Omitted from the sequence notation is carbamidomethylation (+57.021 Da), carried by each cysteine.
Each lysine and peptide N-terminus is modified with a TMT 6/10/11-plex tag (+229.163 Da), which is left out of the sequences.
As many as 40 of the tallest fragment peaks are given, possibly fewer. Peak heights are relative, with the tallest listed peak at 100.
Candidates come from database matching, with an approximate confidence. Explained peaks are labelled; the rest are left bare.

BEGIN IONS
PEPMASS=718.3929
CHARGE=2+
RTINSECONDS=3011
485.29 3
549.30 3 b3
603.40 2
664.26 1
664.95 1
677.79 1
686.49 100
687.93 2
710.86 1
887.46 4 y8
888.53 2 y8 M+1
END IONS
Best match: GM[+15.9949]DITIVTNAR
Match confidence: 60%
Neutral mass: 1434.771 Da

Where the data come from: The origin of the sample is Paulinella chromatophora. Sample details: material: cells; channels: 10 differential centrifugation fractions plus whole cell lysate. Proteolysis was carried out with trypsin. The mass spectrometer used was Orbitrap Fusion Lumos, with CID as the fragmentation method. Fragment masses are of low resolution, good to about 0.5 m/z.